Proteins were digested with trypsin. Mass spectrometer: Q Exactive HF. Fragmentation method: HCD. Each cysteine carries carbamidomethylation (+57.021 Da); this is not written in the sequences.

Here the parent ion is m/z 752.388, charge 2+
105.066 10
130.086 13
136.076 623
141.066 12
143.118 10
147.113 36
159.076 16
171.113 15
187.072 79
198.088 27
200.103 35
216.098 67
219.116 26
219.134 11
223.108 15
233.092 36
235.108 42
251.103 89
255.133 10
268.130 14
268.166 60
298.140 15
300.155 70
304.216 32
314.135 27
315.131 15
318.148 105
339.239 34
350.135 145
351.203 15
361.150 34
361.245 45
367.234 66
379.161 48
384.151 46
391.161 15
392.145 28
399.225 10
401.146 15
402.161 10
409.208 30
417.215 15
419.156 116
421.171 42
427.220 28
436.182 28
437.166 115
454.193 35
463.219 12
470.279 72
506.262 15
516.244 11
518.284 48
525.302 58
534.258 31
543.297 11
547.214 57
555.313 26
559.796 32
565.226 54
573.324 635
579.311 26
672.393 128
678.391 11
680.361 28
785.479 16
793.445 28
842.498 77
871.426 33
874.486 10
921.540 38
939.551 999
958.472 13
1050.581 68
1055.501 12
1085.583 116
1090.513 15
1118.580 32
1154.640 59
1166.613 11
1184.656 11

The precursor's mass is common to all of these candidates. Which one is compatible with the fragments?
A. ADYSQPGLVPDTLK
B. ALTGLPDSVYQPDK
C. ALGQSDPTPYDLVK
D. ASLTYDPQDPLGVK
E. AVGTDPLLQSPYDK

ADYSQPGLVPDTLK, option A. The counts of b and y ions that match are 13 for A, 1 for B, 1 for C, 2 for D and 2 for E.

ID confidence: 0.99
Labelled peaks: 147.113: y1 | 361.245: y3 | 573.324: y5 | 672.393: y6 | 785.479: y7 | 842.498: y8 | 939.551: y9 | 470.279: y9++ | 1154.640: y11 | 187.072: b2 | 350.135: b3 | 437.166: b4 | 565.226: b5 | 130.086: y1-NH3 | 555.313: y5-H2O | 921.540: y9-H2O | 1050.581: y10-NH3 | 525.302: y10-H2O++ | 419.156: b4-H2O | 547.214: b5-H2O | 159.076: a2 | 143.118: int. GL-CO | 171.113: int. GL | 198.088: int. SQ-H2O | 216.098: int. SQ | 223.108: int. YS-CO | 233.092: int. YS-H2O | 251.103: int. YS | 268.166: int. PGL | 314.135: int. PDT | 361.150: int. YSQ-H2O | 367.234: int. PGLV | 379.161: int. YSQ | 427.220: int. PDTL | 579.311: int. PGLVPD | 136.076: immonium Y